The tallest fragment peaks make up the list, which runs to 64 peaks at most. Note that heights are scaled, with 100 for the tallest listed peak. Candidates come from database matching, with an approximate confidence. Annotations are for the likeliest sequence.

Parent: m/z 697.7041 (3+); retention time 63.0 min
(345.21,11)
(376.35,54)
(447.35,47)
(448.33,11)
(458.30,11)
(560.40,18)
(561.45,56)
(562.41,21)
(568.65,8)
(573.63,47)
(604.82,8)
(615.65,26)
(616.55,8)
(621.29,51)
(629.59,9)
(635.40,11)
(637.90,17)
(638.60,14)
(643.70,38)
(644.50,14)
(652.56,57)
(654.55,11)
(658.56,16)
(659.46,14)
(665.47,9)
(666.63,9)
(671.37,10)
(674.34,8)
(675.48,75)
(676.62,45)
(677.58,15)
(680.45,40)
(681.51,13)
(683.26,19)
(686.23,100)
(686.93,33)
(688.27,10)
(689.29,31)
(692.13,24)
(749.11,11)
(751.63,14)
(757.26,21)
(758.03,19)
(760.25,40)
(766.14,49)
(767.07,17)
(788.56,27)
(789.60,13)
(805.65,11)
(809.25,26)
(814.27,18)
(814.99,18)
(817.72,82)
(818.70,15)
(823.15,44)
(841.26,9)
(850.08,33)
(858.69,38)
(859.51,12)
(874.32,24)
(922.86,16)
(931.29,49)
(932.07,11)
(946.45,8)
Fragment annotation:
345.21  b3
376.35  y1
447.35  y2
448.33  y2 isotope
458.30  b4
561.45  y3
562.41  y3 isotope
573.63  y6^2+
621.29  y12^3+
637.90  y7^2+
652.56  b9^2+
671.37  b6-17
675.48  y4
688.27  b6
760.25  y9^2+
766.14  b11^2+
788.56  y5
789.60  y5 isotope
817.72  y10^2+
823.15  b12^2+
858.69  b13^2+
874.32  y11^2+
931.29  y12^2+
946.45  b8
Proposed sequence: TENLDDEEK(+229.16)LNNAK(+229.16) - almost certain, 99%
Precursor mass error: +0.4 ppm; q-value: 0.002; Taxon: Mus musculus; Measured neutral mass: 2090.090 Da

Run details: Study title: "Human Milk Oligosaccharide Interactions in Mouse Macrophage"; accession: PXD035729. Source species: Mus musculus. Recorded for this sample: strain: RAW 264.7; material: macrophage cells; extract: streptavidin enrichment of probe-crosslinked proteins. Proteolysis was carried out with trypsin. Dissociation method: CID. Fragments were measured at unit resolution, so match them within 0.5 m/z.